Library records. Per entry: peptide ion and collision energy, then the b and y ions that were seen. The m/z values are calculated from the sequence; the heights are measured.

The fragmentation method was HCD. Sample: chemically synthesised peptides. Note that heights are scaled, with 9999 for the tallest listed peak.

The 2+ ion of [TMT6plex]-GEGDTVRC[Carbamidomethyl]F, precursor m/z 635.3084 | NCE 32
166.086: 400 y(1), 287.192: 500 b(1), 326.117: 2199 y(2), 416.234: 1700 b(2), 472.754: 4299 b(7)(2+), 473.256: 2500 b(3), 482.218: 300 y(3), 552.769: 1400 b(8)(2+), 581.286: 600 y(4), 588.283: 9999 b(4)
682.334: 7699 y(5), 689.330: 4099 b(5), 788.399: 2500 b(6), 797.361: 200 y(6), 854.383: 1500 y(7)

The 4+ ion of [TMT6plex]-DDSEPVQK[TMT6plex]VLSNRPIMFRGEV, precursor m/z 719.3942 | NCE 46
345.197: 1899 b(1), 460.224: 5400 b(2), 547.256: 3100 b(3), 552.803: 700 y(9)(2+), 607.320: 100 y(5), 609.824: 200 y(10)(2+), 653.340: 200 y(11)(2+), 676.299: 9999 b(4), 679.372: 2099 b(8)(2+), 709.882: 200 y(12)(2+)
728.906: 1100 b(9)(2+), 733.759: 200 y(17)(3+), 738.360: 200 y(6), 759.417: 300 y(13)(2+), 773.352: 1200 b(5), 785.448: 500 b(10)(2+), 828.964: 300 b(11)(2+), 872.420: 1400 b(6), 885.986: 700 b(12)(2+), 948.497: 500 y(8)
1000.478: 900 b(7), 1104.598: 300 y(9)

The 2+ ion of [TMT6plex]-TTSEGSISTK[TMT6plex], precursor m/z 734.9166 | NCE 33
331.218: 7997 b(1), 376.276: 6601 y(1), 432.266: 4099 b(2), 477.323: 4299 y(2), 519.298: 3401 b(3), 564.355: 9999 y(3), 648.340: 7099 b(4), 677.440: 2700 y(4), 705.362: 2800 b(5), 764.472: 1200 y(5)
792.394: 5097 b(6), 821.493: 7699 y(6), 905.478: 4099 b(7), 950.536: 2300 y(7), 992.510: 2700 b(8), 1037.568: 3300 y(8), 1093.557: 1400 b(9), 1138.615: 3999 y(9)

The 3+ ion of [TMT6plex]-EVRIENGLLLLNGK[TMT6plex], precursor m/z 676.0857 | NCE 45
307.695: 1800 b(3)(2+), 359.213: 2900 b(1), 376.276: 4899 y(1), 428.758: 1300 b(5)(2+), 433.297: 6201 y(2), 458.281: 9999 b(2), 485.780: 1400 b(6)(2+), 514.290: 6098 b(7)(2+), 547.340: 8900 y(3), 570.832: 6699 b(8)(2+)
614.382: 1400 b(3), 627.374: 4099 b(9)(2+), 660.424: 4899 y(4), 683.916: 700 b(10)(2+), 773.508: 2500 y(5), 834.522: 600 y(13)(2+), 856.509: 800 b(5), 970.552: 800 b(6), 1027.573: 2800 b(7), 1140.657: 2800 b(8)
1253.741: 1700 b(9), 1366.826: 600 b(10)

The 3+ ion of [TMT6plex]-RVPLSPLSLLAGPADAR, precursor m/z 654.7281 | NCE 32
175.119: 600 y(1), 246.156: 9999 y(2), 265.140: 700 y(5)(2+), 293.651: 400 y(6)(2+), 348.242: 300 b(4)(2+), 361.183: 200 y(3), 385.711: 200 y(8)(2+), 386.271: 200 b(1), 391.758: 900 b(5)(2+), 432.220: 200 y(4)
440.284: 700 b(6)(2+), 485.340: 300 b(2), 496.826: 3000 b(7)(2+), 529.273: 2099 y(5), 540.342: 5898 b(8)(2+), 582.393: 200 b(3), 586.294: 7001 y(6), 590.838: 300 y(12)(2+), 596.884: 9501 b(9)(2+), 653.426: 9301 b(10)(2+)
657.331: 9301 y(7), 688.945: 6098 b(11)(2+), 695.477: 300 b(4), 717.456: 3000 b(12)(2+), 770.416: 4299 y(8), 782.509: 900 b(5), 801.501: 300 b(14)(2+), 859.014: 8197 b(15)(2+), 883.500: 1300 y(9), 894.533: 200 b(16)(2+)
970.532: 2099 y(10), 992.645: 600 b(7), 1079.677: 1000 b(8), 1083.616: 400 y(11), 1180.668: 500 y(12), 1192.761: 900 b(9), 1267.700: 100 y(13), 1305.846: 400 b(10), 1376.883: 300 b(11), 1433.904: 200 b(12)

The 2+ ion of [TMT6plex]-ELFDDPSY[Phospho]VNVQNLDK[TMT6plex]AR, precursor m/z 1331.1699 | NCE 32
175.119: 600 y(1), 246.156: 300 y(2), 359.213: 1600 b(1), 472.297: 1400 b(2), 603.414: 3501 y(3), 619.365: 700 b(3), 718.441: 400 y(4), 734.392: 3899 b(4), 849.419: 9999 b(5), 906.964: 1300 y(13)(2+)
945.568: 400 y(6), 964.477: 300 y(14)(2+), 1073.626: 400 y(7), 1152.067: 200 y(17)(2+), 1172.695: 200 y(8), 1286.738: 500 y(9), 1385.806: 300 y(10), 1812.921: 1400 y(13), 1927.948: 300 y(14)

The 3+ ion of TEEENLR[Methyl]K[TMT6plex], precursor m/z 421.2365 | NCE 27
231.098: 900 b(2), 273.700: 100 y(2)(2+), 330.242: 200 y(3)(2+), 376.276: 200 y(1), 387.263: 500 y(4)(2+), 451.785: 1200 y(5)(2+), 516.306: 9999 y(6)(2+), 580.827: 3200 y(7)(2+)

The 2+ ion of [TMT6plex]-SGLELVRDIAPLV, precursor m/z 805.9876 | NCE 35
231.170: 1899 y(2), 317.202: 2400 b(1), 328.223: 6000 y(3), 374.224: 1500 b(2), 399.260: 1100 y(4), 487.308: 1800 b(3), 492.806: 1400 b(7)(2+), 550.319: 9999 b(8)(2+), 606.861: 3200 b(9)(2+), 616.350: 4099 b(4)
642.380: 6000 b(10)(2+), 690.906: 3999 b(11)(2+), 729.434: 3501 b(5), 747.448: 3701 b(12)(2+), 783.472: 900 y(7), 828.503: 1899 b(6), 882.541: 600 y(8), 984.604: 200 b(7), 995.625: 1300 y(9), 1099.631: 800 b(8)
1124.667: 700 y(10), 1212.715: 600 b(9), 1237.751: 400 y(11), 1283.752: 1800 b(10), 1294.773: 1000 y(12)

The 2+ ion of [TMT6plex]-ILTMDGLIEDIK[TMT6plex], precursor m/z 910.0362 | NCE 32
343.254: 5497 b(1), 376.276: 4199 y(1), 456.338: 3798 b(2), 489.360: 9999 y(2), 557.386: 2700 b(3), 604.387: 2199 y(3), 688.427: 1200 b(4), 733.429: 2300 y(4), 803.453: 7001 b(5), 846.513: 1800 y(5)
860.475: 1200 b(6), 959.597: 500 y(6), 973.559: 2400 b(7), 1016.619: 5800 y(7), 1086.643: 1700 b(8), 1131.646: 1700 y(8), 1215.686: 1100 b(9), 1262.686: 1300 y(9), 1330.713: 4499 b(10), 1363.734: 2099 y(10)
1443.797: 800 b(11), 1476.818: 2600 y(11)

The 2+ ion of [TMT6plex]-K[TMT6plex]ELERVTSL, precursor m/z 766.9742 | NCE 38
219.134: 1800 y(2), 320.182: 500 y(3), 479.802: 2600 b(4)(2+), 557.853: 9999 b(5)(2+), 575.351: 6000 y(5), 587.428: 3300 b(1), 607.387: 2300 b(6)(2+), 657.911: 3899 b(7)(2+), 701.427: 4599 b(8)(2+), 704.394: 1800 y(6)
716.471: 3501 b(2), 817.478: 4099 y(7), 829.555: 1200 b(3), 946.520: 2600 y(8), 958.597: 3601 b(4)

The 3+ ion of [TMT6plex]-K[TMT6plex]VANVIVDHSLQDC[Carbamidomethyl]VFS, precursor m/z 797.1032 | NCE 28
253.118: 9999 y(2), 352.187: 1000 y(3), 379.270: 500 b(3)(2+), 436.292: 1000 b(4)(2+), 485.826: 2001 b(5)(2+), 512.217: 500 y(4), 542.368: 3000 b(6)(2+), 591.902: 2001 b(7)(2+), 649.416: 6501 b(8)(2+), 717.945: 4502 b(9)(2+)
755.303: 1000 y(6), 761.461: 6001 b(10)(2+), 818.003: 4502 b(11)(2+), 882.033: 4502 b(12)(2+), 939.546: 5500 b(13)(2+), 955.419: 500 y(8), 1019.561: 7002 b(14)(2+), 1069.096: 9498 b(15)(2+), 1297.824: 1000 b(8)

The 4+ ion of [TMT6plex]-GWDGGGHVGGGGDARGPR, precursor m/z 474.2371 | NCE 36
175.119: 1400 y(1), 272.172: 300 y(2), 278.669: 9999 y(5)(2+), 287.192: 300 b(1), 329.193: 1100 y(3), 379.195: 300 y(12)(3+), 393.204: 200 y(8)(2+), 398.203: 100 y(13)(3+), 421.715: 500 y(9)(2+), 436.217: 300 y(15)(3+)
448.714: 2400 b(7)(2+), 450.226: 6201 y(10)(2+), 473.271: 300 b(2), 498.248: 100 b(8)(2+), 499.760: 3401 y(11)(2+), 526.759: 400 b(9)(2+), 556.331: 300 y(5), 568.289: 100 y(12)(2+), 588.298: 1999 b(3), 612.291: 100 b(12)(2+)
625.311: 100 y(14)(2+), 645.319: 300 b(4), 653.822: 300 y(15)(2+), 669.805: 600 b(13)(2+), 671.358: 100 y(6), 702.341: 1100 b(5), 711.335: 500 y(16)(2+), 759.362: 5400 b(6), 842.423: 100 y(9), 896.421: 400 b(7)
899.444: 100 y(10)